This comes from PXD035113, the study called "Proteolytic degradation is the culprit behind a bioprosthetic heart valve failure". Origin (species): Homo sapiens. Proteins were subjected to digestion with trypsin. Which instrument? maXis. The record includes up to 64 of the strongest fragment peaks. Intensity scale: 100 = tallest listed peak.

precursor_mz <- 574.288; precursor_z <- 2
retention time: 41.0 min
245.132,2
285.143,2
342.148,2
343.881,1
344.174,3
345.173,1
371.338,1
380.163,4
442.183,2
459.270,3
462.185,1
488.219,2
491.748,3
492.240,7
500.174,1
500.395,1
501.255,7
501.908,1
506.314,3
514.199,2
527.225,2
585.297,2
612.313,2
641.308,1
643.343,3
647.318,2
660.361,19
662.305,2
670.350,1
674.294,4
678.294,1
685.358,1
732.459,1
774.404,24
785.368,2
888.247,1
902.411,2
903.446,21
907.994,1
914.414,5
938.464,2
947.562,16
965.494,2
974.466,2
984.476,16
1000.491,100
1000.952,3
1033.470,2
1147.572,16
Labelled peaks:
y4+ 660.361
y5+ +N 774.404
y6+ +E 903.446
y7+ +P 1000.491
b2+ +FP 245.132
b4+ +EN 488.219
b5+ +W 674.294
y2-NH3+ 344.174
y4-NH3+ 643.343
y7-H2O++ 491.748
y7-NH3++ 492.240
precursor+ 1147.572
internal-PENW 527.225
Sequence: FPENWLWR
Certainty: confident, 99%
PTMs: none; Bonds covered: 5 of 7